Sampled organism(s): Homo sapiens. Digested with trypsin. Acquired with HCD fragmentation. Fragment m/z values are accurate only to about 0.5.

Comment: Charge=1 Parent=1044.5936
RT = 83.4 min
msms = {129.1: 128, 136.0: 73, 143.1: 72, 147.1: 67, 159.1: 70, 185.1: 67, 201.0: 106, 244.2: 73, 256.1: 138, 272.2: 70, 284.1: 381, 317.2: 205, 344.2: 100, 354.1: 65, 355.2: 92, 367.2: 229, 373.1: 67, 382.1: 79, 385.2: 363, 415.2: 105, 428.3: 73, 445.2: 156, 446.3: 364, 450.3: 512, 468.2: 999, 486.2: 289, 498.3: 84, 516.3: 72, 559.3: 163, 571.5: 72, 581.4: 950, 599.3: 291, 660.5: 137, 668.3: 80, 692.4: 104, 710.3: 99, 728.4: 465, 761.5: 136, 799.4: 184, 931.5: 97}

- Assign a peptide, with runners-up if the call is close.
  1. [+42.0106]-AGITTIEAVK (confidence 99%)

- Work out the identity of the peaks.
  129.1  y1-18
143.1  a2
147.1  y1
256.1  a3
284.1  b3
317.2  y3
385.2  b4
446.3  y4
468.2  b5-18
486.2  b5
559.3  y5
581.4  b6-18
599.3  b6
660.5  y6
710.3  b7-18
728.4  b7
761.5  y7
799.4  b8
931.5  y9